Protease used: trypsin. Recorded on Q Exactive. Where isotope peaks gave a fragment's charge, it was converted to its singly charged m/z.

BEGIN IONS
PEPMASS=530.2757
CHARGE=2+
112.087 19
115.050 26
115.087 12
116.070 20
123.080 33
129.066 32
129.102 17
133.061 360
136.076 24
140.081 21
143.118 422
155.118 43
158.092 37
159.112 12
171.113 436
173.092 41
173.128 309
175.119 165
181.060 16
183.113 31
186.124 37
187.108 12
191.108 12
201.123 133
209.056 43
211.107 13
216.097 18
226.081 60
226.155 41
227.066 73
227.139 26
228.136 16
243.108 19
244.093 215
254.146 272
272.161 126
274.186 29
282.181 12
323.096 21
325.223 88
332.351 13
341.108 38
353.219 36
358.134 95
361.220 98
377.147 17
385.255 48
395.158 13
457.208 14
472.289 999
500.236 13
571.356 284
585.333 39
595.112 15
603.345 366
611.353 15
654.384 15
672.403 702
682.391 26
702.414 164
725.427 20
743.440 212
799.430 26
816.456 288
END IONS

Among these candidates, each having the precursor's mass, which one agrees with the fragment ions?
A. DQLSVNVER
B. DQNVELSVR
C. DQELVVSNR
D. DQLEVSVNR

The answer is B. Matching b and y ions: 3 for A, 9 for B, 3 for C and 3 for D.

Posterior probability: 99%
Interpreted peaks: y5 = 603.35; y7 = 816.46; b2 = 244.09; y1 = 175.12; y6 = 702.41; y3 = 361.22; b3 = 358.13; b2-NH3 = 227.07; b2-H2O = 226.08; y5-H2O = 585.33; b3-NH3 = 341.11; y1-NH3 = 158.09; y2 = 274.19; y7-NH3 = 799.43; imm. R-NH3 = 112.09; a2 = 216.10; b4 = 457.21